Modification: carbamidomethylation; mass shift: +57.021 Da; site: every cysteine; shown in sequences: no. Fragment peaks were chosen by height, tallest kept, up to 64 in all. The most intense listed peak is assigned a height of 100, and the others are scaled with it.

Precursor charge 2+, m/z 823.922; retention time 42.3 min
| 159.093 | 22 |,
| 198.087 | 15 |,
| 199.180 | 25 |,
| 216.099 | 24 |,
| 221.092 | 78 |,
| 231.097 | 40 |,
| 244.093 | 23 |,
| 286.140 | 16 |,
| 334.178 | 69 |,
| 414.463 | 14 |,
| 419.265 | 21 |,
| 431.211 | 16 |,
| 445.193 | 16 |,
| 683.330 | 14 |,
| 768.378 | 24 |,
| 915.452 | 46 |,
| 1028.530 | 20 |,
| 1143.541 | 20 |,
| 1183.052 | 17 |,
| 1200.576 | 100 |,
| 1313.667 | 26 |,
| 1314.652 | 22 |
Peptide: YGLIGDIFSYEELK (confidence 0.99)
Theoretical neutral mass: 1645.8239 Da
Precursor neutral mass: 1645.829 Da
Order not fixed by the main ion series: Y1-G2, S9-K14
Annotation: 221.092 = b2 | 286.140 = internal IGD | 334.178 = b3 | 768.378 = y6 | 915.452 = y7 | 1028.530 = y8 | 1143.541 = y9 | 1200.576 = y10 | 1313.667 = y11

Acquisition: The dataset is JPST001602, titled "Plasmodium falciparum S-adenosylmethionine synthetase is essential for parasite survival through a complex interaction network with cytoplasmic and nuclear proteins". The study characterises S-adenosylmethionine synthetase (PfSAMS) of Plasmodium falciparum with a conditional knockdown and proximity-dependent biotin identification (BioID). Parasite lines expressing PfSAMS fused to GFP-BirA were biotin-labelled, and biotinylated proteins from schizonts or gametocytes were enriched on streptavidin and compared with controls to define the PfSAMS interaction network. Conditions of this sample: organism: Plasmodium falciparum; strain: NF54; extract: streptavidin pull-down of biotinylated proteins; method: nanoLC-MS/MS Orbitrap Exploris 480 DDA positive mode. The protein sample was treated with trypsin for digestion. The fragments were produced by HCD.